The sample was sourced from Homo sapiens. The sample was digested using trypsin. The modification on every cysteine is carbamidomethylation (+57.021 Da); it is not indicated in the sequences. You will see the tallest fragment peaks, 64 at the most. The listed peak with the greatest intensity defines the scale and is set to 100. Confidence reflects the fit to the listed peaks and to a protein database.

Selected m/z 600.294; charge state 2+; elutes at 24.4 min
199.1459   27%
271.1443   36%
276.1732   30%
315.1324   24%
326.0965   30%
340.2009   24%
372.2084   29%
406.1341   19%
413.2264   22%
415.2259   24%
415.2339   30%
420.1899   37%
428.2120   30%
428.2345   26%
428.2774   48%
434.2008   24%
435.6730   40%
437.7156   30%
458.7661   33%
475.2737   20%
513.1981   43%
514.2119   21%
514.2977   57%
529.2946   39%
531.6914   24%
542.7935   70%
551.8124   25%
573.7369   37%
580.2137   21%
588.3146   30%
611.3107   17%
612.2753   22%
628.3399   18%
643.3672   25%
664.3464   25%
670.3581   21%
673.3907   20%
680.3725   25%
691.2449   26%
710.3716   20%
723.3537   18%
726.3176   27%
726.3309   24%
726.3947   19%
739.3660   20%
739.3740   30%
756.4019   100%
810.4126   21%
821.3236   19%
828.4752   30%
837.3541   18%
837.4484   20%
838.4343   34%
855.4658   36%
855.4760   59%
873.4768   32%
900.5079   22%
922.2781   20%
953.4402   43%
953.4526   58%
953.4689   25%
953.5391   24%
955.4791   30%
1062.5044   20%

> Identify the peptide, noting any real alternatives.
1. FVVQNVS(ph)AQK (confident)

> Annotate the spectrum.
{"y4-H3PO4": 415.2339, "y8-H3PO4 2+": 428.2345, "y5-H3PO4": 514.2977, "b5": 588.3146, "y5": 612.2753, "y6-H3PO4": 628.3399, "b6-NH3": 670.3581, "y6": 726.3176, "b7-H3PO4": 756.4019, "b7-NH3": 837.3541, "y8-H3PO4": 855.4658, "y8": 953.4402}